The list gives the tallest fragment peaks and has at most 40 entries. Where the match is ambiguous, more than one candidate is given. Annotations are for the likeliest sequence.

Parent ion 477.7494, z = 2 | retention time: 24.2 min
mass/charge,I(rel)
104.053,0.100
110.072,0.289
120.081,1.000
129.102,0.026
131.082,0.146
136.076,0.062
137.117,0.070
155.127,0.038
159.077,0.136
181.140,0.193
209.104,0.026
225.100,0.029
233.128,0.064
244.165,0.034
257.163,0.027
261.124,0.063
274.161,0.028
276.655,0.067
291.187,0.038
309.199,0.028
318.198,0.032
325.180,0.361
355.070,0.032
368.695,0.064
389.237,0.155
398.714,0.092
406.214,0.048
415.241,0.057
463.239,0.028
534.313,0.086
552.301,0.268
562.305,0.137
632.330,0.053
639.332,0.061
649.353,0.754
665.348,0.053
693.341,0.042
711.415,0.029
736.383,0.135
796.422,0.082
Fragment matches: y1 (181.140), y2 (318.198), y3 (389.237), y4 (552.301), y4++ (276.655), y5 (649.353), y5++ (325.180), y6 (796.422), y6++ (398.714), b2 (159.077), y5-NH3 (632.330), a2 (131.082), int AH (209.104), int PY-CO (233.128), int PY (261.124), H immonium (110.072), F immonium (120.081), Y immonium (136.076)
Candidate sequences:
  SAFPYAHR(+6.02) [0.99]
Chemical formula: C38[13C]6H61N13O11
Precursor mass error: +2.9 ppm
Protein's organism: Homo sapiens
Residues the ladder does not order: S1-A2

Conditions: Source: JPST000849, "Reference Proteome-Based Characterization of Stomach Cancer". Taxonomy: Homo sapiens. Sample conditions: strain: SNU-16; material: cells; health: stomach cancer; fraction: fraction 6. For digestion, trypsin was used. Instrument = Q Exactive; fragmentation = HCD.